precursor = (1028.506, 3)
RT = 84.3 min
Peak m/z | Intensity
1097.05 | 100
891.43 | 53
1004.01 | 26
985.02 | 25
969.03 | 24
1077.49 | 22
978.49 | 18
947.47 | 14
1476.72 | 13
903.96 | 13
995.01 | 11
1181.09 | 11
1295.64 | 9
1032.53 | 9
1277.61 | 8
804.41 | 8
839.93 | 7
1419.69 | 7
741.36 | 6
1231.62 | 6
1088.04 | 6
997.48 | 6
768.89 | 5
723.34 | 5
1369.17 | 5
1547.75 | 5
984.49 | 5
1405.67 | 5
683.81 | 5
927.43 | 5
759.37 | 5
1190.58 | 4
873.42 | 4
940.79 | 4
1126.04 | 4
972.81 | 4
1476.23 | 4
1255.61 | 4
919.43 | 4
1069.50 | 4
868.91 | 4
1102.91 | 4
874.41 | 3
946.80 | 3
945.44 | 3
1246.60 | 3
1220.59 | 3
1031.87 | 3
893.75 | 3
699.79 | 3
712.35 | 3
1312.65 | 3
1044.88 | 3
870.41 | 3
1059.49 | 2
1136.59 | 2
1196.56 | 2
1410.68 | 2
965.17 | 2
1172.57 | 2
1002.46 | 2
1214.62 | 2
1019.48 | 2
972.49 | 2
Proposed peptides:
1. FNQAIAHPGEMVGALAAQSLGEPATQM[+15.9949]TLN: confident
Theoretical neutral mass: 3082.4852 Da
Cleavages seen: 16 of 29
Protein's organism: Mus musculus
Neutral mass: 3082.496 Da
Peak labels: y(6) (723.34); y(8) (891.43); y(10) (1077.49); y(11) (1190.58); y(12) (1277.61); y(13) (1405.67); y(15) (1547.75); y(25) 2+ (1255.61); b(11) (1196.56); b(14) 2+ (712.35); b(15) 2+ (768.89); b(16) 2+ (804.41); b(17) 2+ (839.93); b(18) 2+ (903.96); b(19) 2+ (947.47); b(20) 2+ (1004.01); b(21) 2+ (1032.53); b(22) 2+ (1097.05); b(24) 2+ (1181.09); b(25) 2+ (1231.62); b(27) 2+ (1369.17); b(28) 2+ (1419.69); b(29) 2+ (1476.23); y(8)-H2O (873.42); y(8)-NH3 (874.41); y(9)-H2O (1002.46); y(10)-H2O (1059.49); y(11)-H2O (1172.57); y(25)-H2O 2+ (1246.60); b(20)-H2O 2+ (995.01); b(22)-H2O 2+ (1088.04); b(28)-H2O 2+ (1410.68); b(29) 2+ isotope (1476.72)

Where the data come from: organism=Mus musculus. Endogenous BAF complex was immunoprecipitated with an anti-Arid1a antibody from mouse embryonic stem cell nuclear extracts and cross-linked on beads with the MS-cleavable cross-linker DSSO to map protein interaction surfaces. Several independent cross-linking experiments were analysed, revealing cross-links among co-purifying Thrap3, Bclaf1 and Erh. Conditions of this sample: strain: mouse embryonic stem cells; material: nuclear extract; treatment: DSSO cross-linking; extract: anti-ARID1A immunoprecipitation, high-pH reversed-phase fractionated. Proteins were proteolysed with trypsin. Instrument: Orbitrap Fusion Lumos (fragmentation by CID).